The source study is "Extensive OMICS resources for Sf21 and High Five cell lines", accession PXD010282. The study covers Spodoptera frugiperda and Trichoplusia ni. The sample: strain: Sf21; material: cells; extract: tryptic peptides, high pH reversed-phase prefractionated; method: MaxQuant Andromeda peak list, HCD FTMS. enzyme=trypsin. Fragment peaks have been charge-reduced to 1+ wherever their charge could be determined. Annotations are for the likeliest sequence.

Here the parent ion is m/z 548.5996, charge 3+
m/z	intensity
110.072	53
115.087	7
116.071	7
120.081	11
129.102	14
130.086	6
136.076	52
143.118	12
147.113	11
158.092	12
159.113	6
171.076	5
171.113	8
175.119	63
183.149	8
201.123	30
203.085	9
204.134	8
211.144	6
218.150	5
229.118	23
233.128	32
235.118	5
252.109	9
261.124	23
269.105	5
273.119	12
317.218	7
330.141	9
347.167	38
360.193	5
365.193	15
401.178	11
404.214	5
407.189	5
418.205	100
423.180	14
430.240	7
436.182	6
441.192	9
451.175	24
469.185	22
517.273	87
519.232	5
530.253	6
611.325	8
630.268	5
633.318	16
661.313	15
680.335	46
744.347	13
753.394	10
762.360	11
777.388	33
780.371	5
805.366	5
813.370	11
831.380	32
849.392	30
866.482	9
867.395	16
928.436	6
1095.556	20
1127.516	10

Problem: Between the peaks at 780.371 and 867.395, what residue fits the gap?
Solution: Spacing 87.024 -> serine (S), residue mass 87.032.

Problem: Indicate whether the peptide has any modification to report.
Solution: Nope.

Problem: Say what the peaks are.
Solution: y1 (175.119), y3 (347.167), y4 (418.205), y5 (517.273), y6 (680.335), y7 (777.388), b4 (469.185), b7 (780.371), b8 (867.395), b10 (1127.516), y1-NH3 (158.092), y2-NH3 (273.119), y3-NH3 (330.141), y4-NH3 (401.178), b4-H2O (451.175), b6-H2O (661.313), b7-H2O (762.360), b8-H2O (849.392), a4 (441.192), int(VA-CO) (143.118), int(VA) (171.113), int(PL-CO) (183.149), int(AM) (203.085), int(PL) (211.144), int(PY-CO) (233.128), int(HP) (235.118), int(PY) (261.124), int(MH) (269.105), int(PYV) (360.193), imm H (110.072), imm Y (136.076)

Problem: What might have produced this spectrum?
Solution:
1) EAMHPLTSPYVAGDR, 99%

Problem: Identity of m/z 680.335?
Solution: At m/z 680.335 the ion is y6, which denotes the last 6 residues (YVAGDR), charge 1+.